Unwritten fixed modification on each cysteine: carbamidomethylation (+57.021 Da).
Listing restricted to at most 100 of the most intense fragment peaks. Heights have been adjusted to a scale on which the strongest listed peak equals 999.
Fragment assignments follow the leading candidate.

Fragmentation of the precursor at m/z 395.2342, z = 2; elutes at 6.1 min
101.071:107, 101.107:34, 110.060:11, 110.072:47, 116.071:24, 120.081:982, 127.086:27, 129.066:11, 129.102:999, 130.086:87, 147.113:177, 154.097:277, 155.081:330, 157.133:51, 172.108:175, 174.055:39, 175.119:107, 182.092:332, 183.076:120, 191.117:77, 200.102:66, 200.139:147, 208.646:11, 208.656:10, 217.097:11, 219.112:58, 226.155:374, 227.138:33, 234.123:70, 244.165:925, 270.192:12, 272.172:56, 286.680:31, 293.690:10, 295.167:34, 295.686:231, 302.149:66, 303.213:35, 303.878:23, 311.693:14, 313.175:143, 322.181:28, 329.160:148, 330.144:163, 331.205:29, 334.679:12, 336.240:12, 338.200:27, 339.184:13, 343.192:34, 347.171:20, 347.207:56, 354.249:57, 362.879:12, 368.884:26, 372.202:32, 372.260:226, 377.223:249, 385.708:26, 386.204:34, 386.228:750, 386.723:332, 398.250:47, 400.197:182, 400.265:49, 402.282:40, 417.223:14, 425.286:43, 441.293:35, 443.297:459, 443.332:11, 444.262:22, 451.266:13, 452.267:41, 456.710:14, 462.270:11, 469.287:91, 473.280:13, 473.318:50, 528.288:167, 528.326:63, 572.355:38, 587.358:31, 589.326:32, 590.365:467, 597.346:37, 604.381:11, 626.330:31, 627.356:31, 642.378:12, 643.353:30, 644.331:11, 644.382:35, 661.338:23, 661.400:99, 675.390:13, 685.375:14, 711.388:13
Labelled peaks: y1 = 147.113 | y2 = 244.165 | y3 = 372.260 | y4 = 443.297 | y5 = 590.365 | y5++ = 295.686 | y6 = 661.400 | y6++ = 331.205 | b2 = 200.102 | b3 = 347.171 | b6 = 643.353 | b6++ = 322.181 | y1-H2O = 129.102 | y1-NH3 = 130.086 | y2-H2O = 226.155 | y2-NH3 = 227.138 | y3-H2O = 354.249 | y4-H2O = 425.286 | y6-NH3 = 644.382 | b2-H2O = 182.092 | b2-NH3 = 183.076 | b3-H2O = 329.160 | b3-NH3 = 330.144 | b4-H2O = 400.197 | b5-H2O = 528.288 | b6-NH3 = 626.330 | b6-H2O++ = 313.175 | a1 = 101.071 | a2 = 172.108 | p-H2O++ = 386.228 | p-NH3++ = 386.723 | internal AF-CO = 191.117 | internal AK = 200.139 | internal AF = 219.112 | internal FAK = 347.207 | internal FAKP = 444.262 | imm(K) = 101.107 | imm(F) = 120.081
Peptide: QAFAKPK
Reliability: secure, 99%
Calculated monoisotopic mass: 788.4545 Da | Intensity explained: 77% | Organism: Homo sapiens

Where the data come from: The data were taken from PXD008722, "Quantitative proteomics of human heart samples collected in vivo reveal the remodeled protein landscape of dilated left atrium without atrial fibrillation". Taxon: Homo sapiens. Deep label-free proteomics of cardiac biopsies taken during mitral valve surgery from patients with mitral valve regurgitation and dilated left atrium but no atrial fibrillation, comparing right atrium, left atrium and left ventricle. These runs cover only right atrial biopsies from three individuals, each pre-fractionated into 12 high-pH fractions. Proteolytic enzyme: trypsin. These are HCD spectra acquired on Q Exactive.